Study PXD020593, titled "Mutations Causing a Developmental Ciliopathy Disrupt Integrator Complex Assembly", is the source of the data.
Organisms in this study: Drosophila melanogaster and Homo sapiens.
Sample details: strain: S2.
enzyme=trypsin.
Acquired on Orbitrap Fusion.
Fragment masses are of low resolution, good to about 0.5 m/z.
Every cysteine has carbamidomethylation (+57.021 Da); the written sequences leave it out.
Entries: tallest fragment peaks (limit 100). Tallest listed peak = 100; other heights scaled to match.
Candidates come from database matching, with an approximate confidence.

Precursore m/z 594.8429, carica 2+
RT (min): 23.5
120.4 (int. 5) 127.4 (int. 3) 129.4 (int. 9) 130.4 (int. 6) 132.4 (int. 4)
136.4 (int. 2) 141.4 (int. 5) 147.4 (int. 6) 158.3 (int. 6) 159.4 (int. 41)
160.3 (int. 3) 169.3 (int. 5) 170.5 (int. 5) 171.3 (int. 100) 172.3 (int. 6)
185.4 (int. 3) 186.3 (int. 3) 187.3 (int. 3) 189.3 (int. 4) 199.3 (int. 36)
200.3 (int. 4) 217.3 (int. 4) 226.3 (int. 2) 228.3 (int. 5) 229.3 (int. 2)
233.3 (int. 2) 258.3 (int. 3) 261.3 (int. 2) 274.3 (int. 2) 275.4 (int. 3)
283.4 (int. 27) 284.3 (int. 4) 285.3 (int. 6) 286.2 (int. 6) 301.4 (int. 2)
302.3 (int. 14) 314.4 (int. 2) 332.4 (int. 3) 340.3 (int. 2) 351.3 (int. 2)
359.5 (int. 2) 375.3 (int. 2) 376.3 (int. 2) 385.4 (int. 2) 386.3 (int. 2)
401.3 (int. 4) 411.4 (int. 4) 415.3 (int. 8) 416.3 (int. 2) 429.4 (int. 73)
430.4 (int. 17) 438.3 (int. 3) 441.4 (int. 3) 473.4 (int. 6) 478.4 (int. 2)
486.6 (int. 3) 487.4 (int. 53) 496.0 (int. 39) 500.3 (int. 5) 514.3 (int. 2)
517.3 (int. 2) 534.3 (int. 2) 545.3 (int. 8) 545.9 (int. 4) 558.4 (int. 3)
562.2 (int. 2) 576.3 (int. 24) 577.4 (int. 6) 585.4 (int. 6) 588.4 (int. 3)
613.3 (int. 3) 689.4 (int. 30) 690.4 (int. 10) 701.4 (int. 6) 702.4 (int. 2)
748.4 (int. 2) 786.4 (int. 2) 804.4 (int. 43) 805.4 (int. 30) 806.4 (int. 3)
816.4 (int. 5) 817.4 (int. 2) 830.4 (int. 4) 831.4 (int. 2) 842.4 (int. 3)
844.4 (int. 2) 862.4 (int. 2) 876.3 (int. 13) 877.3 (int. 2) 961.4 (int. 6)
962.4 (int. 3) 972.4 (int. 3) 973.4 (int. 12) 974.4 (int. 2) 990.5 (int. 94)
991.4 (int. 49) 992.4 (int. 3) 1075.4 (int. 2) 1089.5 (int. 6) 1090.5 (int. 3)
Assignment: VVWDLFPGKK
Chance of being right: 0.99
Modifications: none
Calculated mass: 1187.6703 Da
Mass error: +0.8 ppm
Bond coverage: 8 of 9
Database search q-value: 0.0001
Organism: Drosophila melanogaster
Measured neutral mass: 1187.671 Da
Order not fixed by the main ion series: none
Annotation:
mz,ion
159.4,W immonium
171.3,a2
199.3,b2
275.4,y2
332.4,y3
385.4,b3
429.4,y4
430.4,y4+i
496.0,y8^2
500.3,b4
576.3,y5
577.4,y5+i
613.3,b5
689.4,y6
690.4,y6+i
804.4,y7
973.4,y8-NH3
974.4,y8-NH3+i
990.5,y8
991.4,y8+i
1089.5,y9
1090.5,y9+i